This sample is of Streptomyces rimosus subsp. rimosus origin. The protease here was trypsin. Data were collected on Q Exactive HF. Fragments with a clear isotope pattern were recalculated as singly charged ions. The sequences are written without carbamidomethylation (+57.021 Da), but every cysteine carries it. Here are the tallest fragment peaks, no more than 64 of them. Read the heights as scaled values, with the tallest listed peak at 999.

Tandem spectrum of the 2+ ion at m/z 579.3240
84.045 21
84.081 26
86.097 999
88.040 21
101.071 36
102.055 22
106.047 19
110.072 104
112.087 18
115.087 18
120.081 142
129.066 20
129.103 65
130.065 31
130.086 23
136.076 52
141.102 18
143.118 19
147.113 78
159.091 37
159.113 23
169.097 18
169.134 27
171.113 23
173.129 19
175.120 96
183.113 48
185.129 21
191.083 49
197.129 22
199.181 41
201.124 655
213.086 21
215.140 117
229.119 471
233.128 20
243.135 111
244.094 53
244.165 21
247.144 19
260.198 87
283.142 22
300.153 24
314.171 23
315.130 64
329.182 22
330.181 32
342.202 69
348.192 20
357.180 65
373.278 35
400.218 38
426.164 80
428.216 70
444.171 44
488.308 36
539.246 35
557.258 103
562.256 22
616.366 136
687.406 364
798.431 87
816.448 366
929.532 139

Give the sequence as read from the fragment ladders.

Charge 2+ and m/z 579.3240 put the neutral mass of the precursor at 1156.633 Da.

From the C-terminus, the y series, with water plus one proton (19.018) as its origin:
y1 147.113: +128.095 = K
y2 260.198: +113.085 = L/I
y3 373.278: +113.080 = L/I
y4 488.308: +115.030 = D
y ion 616.366: +128.058 = tentatively Q, or A + G, order unknown
y ion 687.406: +71.040 = A
y ion 816.448: +129.042 = E
y ion 929.532: +113.084 = L/I
The last y ion falls 228.11 short of MH+, which corresponds to tentatively D + L/I, or E + V, or M + P, order unknown

b ladder, read from the N-terminal end, beginning with a proton (1.007):
b2 229.119: +228.112 = tentatively D + L/I, or E + V, or M + P, order unknown
b3 342.202: +113.083 = L/I

These steps get as far as <gap 228.112>LEA<gap 128.058>DLLK, leaving the gaps open. I and L are not distinguished.

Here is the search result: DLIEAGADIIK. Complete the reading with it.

Gap 228.112 -> DL (228.111)
Gap 128.058 -> GA (128.059)
Calculated mass 1156.634 Da; observed 1156.633 Da.

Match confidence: very strong
Peak identities: immonium L/I 86.097 | a2 201.124 | b2 229.119 | y8 816.448 | y7 687.406 | y9 929.532 | y6 616.366 | internal IE-CO 215.140 | internal IE 243.135 | y8-H2O 798.431 | y2 260.198 | y1 147.113 | b3 342.202 | y1-H2O 129.103 | internal GADI 357.180 | internal AGAD 315.130 | internal GAD 244.094 | y8-NH3++ 400.218 | internal AG-CO 101.071 | y4 488.308 | y3 373.278 | immonium K-NH3 84.081 | y1-NH3 130.086 | internal IEA 314.171 | immonium E 102.055 | immonium E-H2O 84.045 | a1 88.040 | internal AG 129.066